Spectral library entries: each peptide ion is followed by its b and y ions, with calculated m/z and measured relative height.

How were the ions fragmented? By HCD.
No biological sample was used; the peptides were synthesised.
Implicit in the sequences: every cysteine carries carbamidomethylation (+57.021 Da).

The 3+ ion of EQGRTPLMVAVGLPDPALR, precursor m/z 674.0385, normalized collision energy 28
175.119;2.3 [y1]
228.650;0.6 [y4++]
258.108;1.5 [b2]
288.203;0.8 [y2]
334.690;17.4 [y6++]
391.232;3.3 [y7++]
391.711;2.0 [b7++]
456.293;54.4 [y4]
457.232;21.2 [b8++]
469.277;1.6 [y9++]
471.231;0.4 [b4]
504.795;0.6 [y10++]
506.766;45.0 [b9++]
542.284;53.8 [b10++]
572.279;1.2 [b5]
591.819;11.3 [b11++]
620.329;21.2 [b12++]
668.373;100.0 [y6]
676.392;0.9 [y13++]
676.871;2.0 [b13++]
725.398;1.2 [b14++]
781.457;12.3 [y7]
782.416;7.4 [b7]
838.478;59.6 [y8]
882.003;1.2 [y17++]
913.456;15.3 [b8]
937.547;14.4 [y9]
1008.584;8.6 [y10]
1012.524;6.8 [b9]
1083.562;14.0 [b10]
1107.652;1.1 [y11]
1182.630;1.2 [b11]
1239.651;7.0 [b12]
1352.735;3.7 [b13]

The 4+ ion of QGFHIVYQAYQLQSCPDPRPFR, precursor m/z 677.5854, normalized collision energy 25
175.119;1.1 [y1]
336.701;25.2 [y5++]
394.214;1.2 [y6++]
423.219;1.8 [b7++]
470.215;2.6 [b4]
487.248;9.0 [b8++]
500.917;1.6 [y12+++]
522.756;17.6 [y8++]
522.767;17.6 [b9++]
555.272;3.1 [y13+++]
566.272;9.2 [y9++]
583.299;1.7 [b5]
604.298;2.7 [b10++]
630.301;26.4 [y10++]
668.328;6.3 [b11++]
682.367;3.1 [b6]
686.843;23.5 [y11++]
724.870;0.9 [b12++]
750.872;30.0 [y12++]
792.395;2.0 [y19+++]
832.404;8.1 [y13++]
832.415;8.1 [b14++]
845.430;100.0 [b7]
867.923;5.7 [y14++]
973.489;2.1 [b8]
1044.504;8.1 [y8]
1044.526;8.1 [b9]
1207.589;2.2 [b10]
1335.648;1.0 [b11]

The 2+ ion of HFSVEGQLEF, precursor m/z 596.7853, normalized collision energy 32
166.086;82.6 [y1]
285.135;17.8 [b2]
295.129;7.9 [y2]
300.642;3.5 [b5++]
329.153;4.6 [b6++]
372.167;5.9 [b3]
393.182;3.6 [b7++]
449.725;3.0 [b8++]
471.235;15.2 [b4]
600.278;35.5 [b5]
657.299;11.5 [b6]
785.358;100.0 [b7]
898.442;32.0 [b8]
1027.484;14.5 [b9]

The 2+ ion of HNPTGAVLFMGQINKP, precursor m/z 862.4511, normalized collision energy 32
116.071;3.8 [y1]
244.166;7.6 [y2]
252.109;100.0 [b2]
358.208;5.6 [y3]
395.714;4.9 [b8++]
450.210;1.6 [b4]
469.248;8.2 [b9++]
471.293;1.9 [y4]
507.231;1.8 [b5]
524.286;3.0 [y9++]
534.768;2.3 [b10++]
563.279;3.2 [b11++]
578.268;7.5 [b6]
656.373;5.1 [y6]
677.337;14.3 [b7]
787.413;5.5 [y7]
790.421;21.7 [b8]
934.482;6.4 [y8]
937.489;20.3 [b9]
1047.566;8.4 [y9]
1068.530;10.1 [b10]
1125.551;5.5 [b11]
1146.634;3.7 [y10]
1217.671;2.1 [y11]
1253.609;20.0 [b12]
1274.693;5.8 [y12]
1366.694;10.5 [b13]
1375.740;5.0 [y13]
1472.793;42.1 [y14]
1480.737;3.8 [b14]
1586.836;2.9 [y15]

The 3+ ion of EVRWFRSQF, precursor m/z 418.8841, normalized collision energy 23
166.086;90.4 [y1]
437.738;6.4 [b6++]
481.254;28.3 [b7++]
513.767;26.7 [y7++]
537.278;56.5 [y4]
545.283;100.0 [b8++]
563.301;4.6 [y8++]
571.299;9.1 [b4]

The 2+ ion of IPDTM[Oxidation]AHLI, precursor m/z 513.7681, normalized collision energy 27
132.102;8.5 [y1]
211.144;3.8 [b2]
245.186;5.7 [y2]
326.171;1.4 [b3]
382.245;2.2 [y3]
391.679;19.2 [b7++]
448.221;15.4 [b8++]
453.282;1.4 [y4]
457.226;100.0 [y8++]
701.365;6.1 [y6]
782.350;8.8 [b7]
816.392;14.1 [y7]
913.445;25.0 [y8]

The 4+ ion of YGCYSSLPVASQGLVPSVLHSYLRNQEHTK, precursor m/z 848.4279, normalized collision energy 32
147.113;5.0 [y1]
221.092;3.3 [b2]
248.160;2.8 [y2]
381.123;12.9 [b3]
385.219;5.5 [y3]
544.186;2.5 [b4]
571.301;2.6 [y14+++]
603.652;12.8 [y15+++]
636.674;2.4 [y16+++]
706.855;7.3 [y11++]
756.363;3.0 [y6]
763.397;5.2 [y12++]
831.334;14.5 [b7]
854.126;5.6 [y23+++]
856.447;5.7 [y14++]
904.974;100.0 [y15++]
912.465;2.0 [y7]
954.508;18.9 [y16++]
1011.050;4.5 [y17++]
1025.549;2.4 [y8]
1027.455;2.6 [b9]
1039.561;25.5 [y18++]
1103.590;5.5 [y19++]
1147.106;8.4 [y20++]
1182.625;9.2 [y21++]
1188.612;3.7 [y9]
1275.644;5.0 [y10]
1280.685;3.2 [y23++]
1370.604;3.7 [b13]
1412.703;4.9 [y11]
1808.940;2.6 [y15]

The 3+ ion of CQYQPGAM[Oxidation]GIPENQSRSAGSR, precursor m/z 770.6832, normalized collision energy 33
175.119;3.8 [y1]
289.096;63.8 [b2]
452.160;27.1 [b3]
477.242;2.0 [y5]
481.742;4.2 [y9++]
580.218;8.4 [b4]
594.789;25.7 [y11++]
679.842;12.2 [y13++]
753.360;6.6 [y14++]
817.389;5.8 [y16++]
865.916;100.0 [y17++]
929.945;9.0 [y18++]
962.476;4.1 [y9]
1011.477;18.5 [y19++]
1188.572;2.5 [y11]

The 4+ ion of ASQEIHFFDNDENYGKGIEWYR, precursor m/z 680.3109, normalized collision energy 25
159.076;48.4 [b2]
175.119;13.4 [y1]
416.178;14.4 [b4]
504.767;7.0 [y8++]
524.262;9.3 [y3]
586.298;12.7 [y9++]
595.267;37.7 [b10++]
643.320;38.5 [y10++]
653.304;20.8 [y4]
666.321;23.3 [b6]
730.661;15.0 [y17+++]
765.355;9.1 [y12++]
811.370;52.1 [y19+++]
822.376;10.2 [y13++]
823.410;22.2 [y6]
848.708;100.0 [b21+++]
854.056;88.8 [y20+++]
879.890;22.6 [y14++]
883.066;64.6 [y21+++]
953.424;9.9 [y15++]
960.457;7.7 [b8]
1008.526;6.4 [y8]
1026.958;11.0 [y16++]
1189.527;31.2 [b10]
1304.554;8.7 [b11]

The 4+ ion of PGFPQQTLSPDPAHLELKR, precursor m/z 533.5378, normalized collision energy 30
155.081;11.1 [b2]
175.119;12.3 [y1]
302.150;10.6 [b3]
392.556;18.0 [y10+++]
398.245;6.7 [y6++]
399.203;7.5 [b4]
421.567;9.6 [y11+++]
482.290;74.3 [y8++]
527.261;31.4 [b5]
539.804;13.1 [y9++]
545.341;6.7 [y4]
588.330;89.9 [y10++]
631.846;100.0 [y11++]
655.320;24.8 [b6]
688.388;25.2 [y12++]
738.912;14.8 [y13++]
756.367;15.5 [b7]
869.452;5.0 [b8]
963.573;6.8 [y8]

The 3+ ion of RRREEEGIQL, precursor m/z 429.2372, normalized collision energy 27
132.102;26.2 [y1]
235.159;8.3 [b3++]
260.160;2.9 [y2]
313.210;1.0 [b2]
364.202;4.4 [b5++]
428.723;23.8 [b6++]
457.234;64.6 [b7++]
469.311;1.5 [b3]
513.776;100.0 [b8++]
577.805;70.6 [b9++]

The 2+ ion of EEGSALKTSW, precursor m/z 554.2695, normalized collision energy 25
205.097;97.8 [y1]
259.092;47.7 [b2]
292.129;43.0 [y2]
316.114;5.7 [b3]
353.200;4.3 [y6++]
393.177;13.1 [y3]
396.716;6.6 [y7++]
403.146;5.0 [b4]
425.227;12.5 [y8++]
452.225;1.2 [b9++]
474.183;4.2 [b5]
489.748;2.8 [y9++]
521.272;99.3 [y4]
587.267;4.9 [b6]
634.356;100.0 [y5]
705.393;74.0 [y6]
715.362;2.4 [b7]
792.425;16.9 [y7]
816.410;6.5 [b8]
849.446;98.8 [y8]
903.442;19.9 [b9]
978.489;3.1 [y9]

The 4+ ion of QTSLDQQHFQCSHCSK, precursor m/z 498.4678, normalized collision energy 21
147.113;2.2 [y1]
230.114;4.4 [b2]
394.175;2.2 [y3]
482.872;16.7 [y11+++]
521.214;100.0 [y12+++]
527.216;4.9 [y8++]
558.909;27.8 [y13+++]
587.919;54.1 [y14+++]
595.745;5.6 [y9++]
615.586;6.2 [b15+++]
621.602;11.8 [y15+++]
659.774;4.8 [y10++]
723.804;2.6 [y11++]
781.317;13.1 [y12++]
837.859;3.6 [y13++]

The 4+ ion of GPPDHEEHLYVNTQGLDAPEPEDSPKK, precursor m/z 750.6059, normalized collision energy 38
147.113;25.5 [y1]
155.081;30.5 [b2]
230.150;5.2 [y4++]
275.208;6.7 [y2]
367.161;9.6 [b4]
372.261;36.7 [y3]
400.711;12.0 [y7++]
450.186;10.5 [b8++]
459.293;23.7 [y4]
497.228;7.9 [b13+++]
506.728;22.9 [b9++]
588.259;24.3 [b10++]
637.794;20.0 [b11++]
694.815;17.2 [b12++]
703.362;8.6 [y6]
762.305;7.4 [b7]
800.415;100.0 [y7]
809.368;7.6 [b22+++]
809.368;7.6 [b14++]
837.879;8.8 [b15++]
894.421;5.5 [b16++]
899.364;14.7 [b8]
929.457;9.7 [y8]
1012.448;13.7 [b9]
1026.510;44.6 [y9]
1097.547;7.7 [y10]
1175.512;7.8 [b10]
1212.574;7.9 [y11]
1274.580;10.8 [b11]